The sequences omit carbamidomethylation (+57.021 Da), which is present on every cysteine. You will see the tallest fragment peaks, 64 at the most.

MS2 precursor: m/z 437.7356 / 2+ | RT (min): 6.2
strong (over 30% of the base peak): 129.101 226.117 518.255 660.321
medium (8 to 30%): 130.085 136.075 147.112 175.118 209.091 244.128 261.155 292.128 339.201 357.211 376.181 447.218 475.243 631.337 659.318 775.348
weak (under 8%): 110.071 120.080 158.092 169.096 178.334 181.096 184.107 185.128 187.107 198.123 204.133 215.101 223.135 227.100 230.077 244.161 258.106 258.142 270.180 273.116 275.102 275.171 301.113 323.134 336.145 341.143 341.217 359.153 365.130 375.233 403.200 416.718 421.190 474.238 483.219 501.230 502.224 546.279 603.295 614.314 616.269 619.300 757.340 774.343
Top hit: KIDEQNK (prob. 0.40) / KDIEQNK (prob. 0.10)
The order of two neighbouring residues is in doubt.
What each peak is (top candidate):
  129.101 y1-18
  130.085 y1-17
  147.112 y1
  244.128 y2-17
  261.155 y2
  339.201 b3-18
  357.211 b3
  501.230 y4-17
  518.255 y4
  614.314 b5

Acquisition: Sample source (organism): Homo sapiens. Sample details: strain: HEK293T; material: cells; genotype: control vector; treatment: control (empty vector); extract: anti-Flag immunoprecipitation. Enzymatic digestion was performed using trypsin. Peptides were fragmented with HCD and the spectra were recorded on Orbitrap Fusion Lumos.